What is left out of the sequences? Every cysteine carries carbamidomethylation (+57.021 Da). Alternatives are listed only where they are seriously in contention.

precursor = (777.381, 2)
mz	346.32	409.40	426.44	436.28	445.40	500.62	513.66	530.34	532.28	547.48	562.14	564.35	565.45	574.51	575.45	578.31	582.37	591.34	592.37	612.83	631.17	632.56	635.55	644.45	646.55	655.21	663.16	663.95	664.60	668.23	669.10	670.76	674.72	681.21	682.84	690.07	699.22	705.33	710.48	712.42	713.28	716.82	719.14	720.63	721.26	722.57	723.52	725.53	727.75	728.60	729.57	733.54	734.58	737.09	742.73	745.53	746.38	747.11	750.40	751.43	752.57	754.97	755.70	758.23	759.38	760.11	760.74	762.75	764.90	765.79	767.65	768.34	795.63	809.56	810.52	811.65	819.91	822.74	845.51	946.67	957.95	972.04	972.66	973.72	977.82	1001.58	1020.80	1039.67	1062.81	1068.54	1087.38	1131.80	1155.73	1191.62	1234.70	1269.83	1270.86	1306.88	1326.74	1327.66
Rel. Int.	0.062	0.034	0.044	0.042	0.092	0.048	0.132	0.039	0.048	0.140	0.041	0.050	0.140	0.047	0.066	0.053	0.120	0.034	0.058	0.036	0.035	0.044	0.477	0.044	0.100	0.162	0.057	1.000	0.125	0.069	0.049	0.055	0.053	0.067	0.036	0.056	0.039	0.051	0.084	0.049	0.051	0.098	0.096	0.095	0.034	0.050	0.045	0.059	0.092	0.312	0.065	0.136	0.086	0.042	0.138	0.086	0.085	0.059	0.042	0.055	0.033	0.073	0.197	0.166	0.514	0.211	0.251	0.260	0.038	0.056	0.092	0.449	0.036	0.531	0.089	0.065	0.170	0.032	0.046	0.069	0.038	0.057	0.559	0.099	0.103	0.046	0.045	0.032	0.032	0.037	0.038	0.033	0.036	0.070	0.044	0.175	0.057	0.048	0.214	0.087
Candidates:
#1 NIGPSLYGCFVNGR [0.99]
Calculated mass: 1552.7456 Da
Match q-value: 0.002
Order not shown by the fragments: P4-L6, G8-C9, N12-R14
Peaks accounted for: 346.32: y3, 445.40: y4, 592.37: y5, 809.56: y7, 972.66: y8, 1269.83: y11, 635.55: y11++, 1326.74: y12, 663.95: y12++, 720.63: y13++, 582.37: b6, 745.53: b7, 574.51: y5-H2O, 575.45: y5-NH3, 1155.73: y10-NH3, 655.21: y12-H2O++, 564.35: b6-H2O, 565.45: b6-NH3, 728.60: b7-NH3, 1191.62: b11-NH3, 768.34: precursor-H2O++, 729.57: b7-NH3 isotope, 810.52: y7 isotope, 973.72: y8 isotope, 1270.86: y11 isotope, 1327.66: y12 isotope

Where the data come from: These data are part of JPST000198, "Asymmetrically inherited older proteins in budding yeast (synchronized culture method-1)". Sampled organism(s): Saccharomyces cerevisiae. Conditions of this sample: material: daughter cells; treatment: alpha-factor synchronization; time: one cell cycle after G1 release; fraction: fraction 19. The sample was digested using trypsin. Instrument used: LTQ Orbitrap. Fragments were measured at unit resolution, so match them within 0.5 m/z.